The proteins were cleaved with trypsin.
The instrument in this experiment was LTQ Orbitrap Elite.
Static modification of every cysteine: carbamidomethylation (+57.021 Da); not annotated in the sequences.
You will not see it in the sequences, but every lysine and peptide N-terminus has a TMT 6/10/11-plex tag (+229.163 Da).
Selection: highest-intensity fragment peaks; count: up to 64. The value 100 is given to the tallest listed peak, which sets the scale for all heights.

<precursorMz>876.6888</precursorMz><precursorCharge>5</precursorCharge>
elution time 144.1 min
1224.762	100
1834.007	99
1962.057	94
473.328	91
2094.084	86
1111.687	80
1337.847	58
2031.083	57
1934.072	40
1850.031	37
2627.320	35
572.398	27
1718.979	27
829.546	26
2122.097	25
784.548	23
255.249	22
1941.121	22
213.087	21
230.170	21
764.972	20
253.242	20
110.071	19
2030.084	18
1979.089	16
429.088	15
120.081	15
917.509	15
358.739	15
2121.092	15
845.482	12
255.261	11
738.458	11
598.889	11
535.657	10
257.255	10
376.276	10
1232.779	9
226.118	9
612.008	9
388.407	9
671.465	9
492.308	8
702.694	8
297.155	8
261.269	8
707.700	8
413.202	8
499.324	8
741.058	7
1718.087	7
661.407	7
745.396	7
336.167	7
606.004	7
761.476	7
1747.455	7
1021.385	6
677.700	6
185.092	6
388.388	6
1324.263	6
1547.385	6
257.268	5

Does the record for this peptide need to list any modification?
No modification to report.

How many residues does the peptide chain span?
The peptide has 33 residues.

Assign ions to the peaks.
immonium H (110.071) | immonium F (120.081) | int SP (185.092) | int PD (213.087) | int PQ (226.118) | cleaved tag (230.170) | int PQA (297.155) | int PTH (336.167) | b(2)++ (358.739) | y(1) (376.276) | int PDIS (413.202) | y(2) (473.328) | b(9)+++ (492.308) | b(5)++ (499.324) | y(3) (572.398) | b(12)+++ (612.008) | y(4) (671.465) | b(15)+++ (741.058) | y(12)++ (764.972) | y(5) (784.548) | b(3) (829.546) | b(12)++ (917.509) | b(6) (1111.687) | b(7) (1224.762) | y(9) (1232.779) | b(8) (1337.847) | b(11) (1718.979) | b(12) (1834.007) | a(13) (1934.072) | y(16) (1941.121) | b(13) (1962.057) | b(14) (2122.097)

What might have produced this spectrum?
KEIPANLIHEDDQCVAFPDISPQAPTHILVVPK, 99%